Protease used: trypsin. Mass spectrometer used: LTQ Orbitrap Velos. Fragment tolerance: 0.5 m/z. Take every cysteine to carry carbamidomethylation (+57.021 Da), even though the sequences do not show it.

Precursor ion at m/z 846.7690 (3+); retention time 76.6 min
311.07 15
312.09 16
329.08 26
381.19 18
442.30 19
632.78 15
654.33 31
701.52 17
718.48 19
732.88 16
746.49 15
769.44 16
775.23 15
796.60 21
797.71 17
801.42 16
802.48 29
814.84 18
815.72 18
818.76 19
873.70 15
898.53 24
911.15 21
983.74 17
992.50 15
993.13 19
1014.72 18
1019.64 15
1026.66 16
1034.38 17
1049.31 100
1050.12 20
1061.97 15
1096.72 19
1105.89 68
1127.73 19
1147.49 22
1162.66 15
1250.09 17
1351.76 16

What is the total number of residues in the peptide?
Residue count: 21.

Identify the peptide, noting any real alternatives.
* NTLIIYLDKISHTQEDCLSFK	0.99

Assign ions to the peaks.
381.19: y3; 654.33: y5; 769.44: y6; 898.53: y7; 632.78: y10(2+); 1351.76: y11; 732.88: y12(2+); 911.15: y15(2+); 992.50: y16(2+); 1049.31: y17(2+); 1105.89: y18(2+); 775.23: y19(3+); 329.08: b3; 442.30: b4; 718.48: b6; 983.74: y16-18(2+); 1096.72: y18-18(2+); 312.09: b3-17

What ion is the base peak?
The peak at m/z 1049.31 comes from y17(2+), that is, the last 17 residues (IYLDKISHTQEDCLSFK), charge 2+.

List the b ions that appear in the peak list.
b3, b4 and b6.

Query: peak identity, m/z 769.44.
The ion y6 accounts for m/z 769.44: the last 6 residues (DCLSFK), charge 1+.